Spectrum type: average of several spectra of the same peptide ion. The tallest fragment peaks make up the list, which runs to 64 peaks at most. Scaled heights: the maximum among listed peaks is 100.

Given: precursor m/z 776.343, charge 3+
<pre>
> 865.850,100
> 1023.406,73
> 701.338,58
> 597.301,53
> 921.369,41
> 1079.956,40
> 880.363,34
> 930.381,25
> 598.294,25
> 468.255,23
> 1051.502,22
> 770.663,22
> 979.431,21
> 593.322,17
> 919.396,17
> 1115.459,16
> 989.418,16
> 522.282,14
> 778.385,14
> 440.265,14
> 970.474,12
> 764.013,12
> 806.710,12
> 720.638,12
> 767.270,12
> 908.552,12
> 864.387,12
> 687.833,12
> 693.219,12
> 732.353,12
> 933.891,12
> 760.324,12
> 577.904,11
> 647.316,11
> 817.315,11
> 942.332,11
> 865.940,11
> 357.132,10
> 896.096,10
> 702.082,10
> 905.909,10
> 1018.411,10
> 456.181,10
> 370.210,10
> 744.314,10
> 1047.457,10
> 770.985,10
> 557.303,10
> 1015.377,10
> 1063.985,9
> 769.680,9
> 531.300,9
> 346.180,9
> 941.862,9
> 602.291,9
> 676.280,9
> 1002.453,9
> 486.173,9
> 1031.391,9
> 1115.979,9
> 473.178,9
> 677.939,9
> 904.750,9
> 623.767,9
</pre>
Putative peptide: PALWEPESGDEHVLDDETC(cam)K
Reliability: highly likely, 90%
Calculated mass: 2326.0060 Da; Matched intensity: 51%; Cleavages seen: 9 of 19; Order taken from the database: E7-H12, D15-K20
Fragment ions: 440.265 is a4 | 468.255 is b4 | 473.178 is internal LDDE | 486.173 is internal PESGD | 597.301 is b5 | 598.294 is b5 M+1 | 744.314 is y13-NH3++ | 767.270 is y6 | 770.663 is p-NH3+++ | 770.985 is p-NH3+++ M+1 | 817.315 is y14++ | 865.850 is y15++ | 880.363 is y7 | 921.369 is y16-H2O++ | 930.381 is y16++ | 979.431 is y8 | 1023.406 is y17++ | 1079.956 is y18++ | 1115.459 is y19++ | 1115.979 is y19++ M+1

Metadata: Sample organism: Zea mays. Ion dissociation was performed by CID.